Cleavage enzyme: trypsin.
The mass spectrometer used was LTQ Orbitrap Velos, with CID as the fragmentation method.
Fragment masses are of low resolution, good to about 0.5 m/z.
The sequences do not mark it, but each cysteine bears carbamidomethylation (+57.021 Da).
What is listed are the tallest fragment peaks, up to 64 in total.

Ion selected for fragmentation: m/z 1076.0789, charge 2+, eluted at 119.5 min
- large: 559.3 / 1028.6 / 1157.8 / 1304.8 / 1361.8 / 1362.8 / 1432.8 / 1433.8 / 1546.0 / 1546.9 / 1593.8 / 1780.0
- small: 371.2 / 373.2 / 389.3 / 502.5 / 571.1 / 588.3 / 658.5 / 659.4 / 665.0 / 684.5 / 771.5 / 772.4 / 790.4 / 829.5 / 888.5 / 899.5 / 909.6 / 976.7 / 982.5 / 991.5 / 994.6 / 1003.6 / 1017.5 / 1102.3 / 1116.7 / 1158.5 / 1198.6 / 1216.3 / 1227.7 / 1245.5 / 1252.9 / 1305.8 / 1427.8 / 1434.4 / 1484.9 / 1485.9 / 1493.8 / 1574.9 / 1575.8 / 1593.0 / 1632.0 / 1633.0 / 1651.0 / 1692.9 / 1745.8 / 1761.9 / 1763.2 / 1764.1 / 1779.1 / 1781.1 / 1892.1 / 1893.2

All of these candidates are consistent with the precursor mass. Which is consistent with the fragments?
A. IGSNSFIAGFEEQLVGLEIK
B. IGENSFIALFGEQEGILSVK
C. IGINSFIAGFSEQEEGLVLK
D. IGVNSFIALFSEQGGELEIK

Option A: IGSNSFIAGFEEQLVGLEIK. Number of matched b and y ions: 21 for A, 3 for B, 3 for C and 4 for D.

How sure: 90%
What each peak is:
y3-H2O 371.2
y3 389.3
y4 502.5
y5 559.3
b6-H2O 588.3
y6 658.5
y6 M+1 659.4
y7 771.5
b8 790.4
b9-H2O 829.5
y8 899.5
b10-H2O 976.7
b10 994.6
y9 1028.6
y10 1157.8
b12 1252.9
y11 1304.8
y11 M+1 1305.8
y12 1361.8
y12 M+1 1362.8
y13 1432.8
y13 M+1 1433.8
b14 1493.8
y14 1546.0
y14 M+1 1546.9
b15-H2O 1574.9
b15-NH3 1575.8
b15 1593.0
b16-H2O 1632.0
b16-H2O M+1 1633.0
y15 1692.9
b17-NH3 1745.8
y16-H2O 1761.9
y16 1780.0
y16 M+1 1781.1
b18 1892.1
b18 M+1 1893.2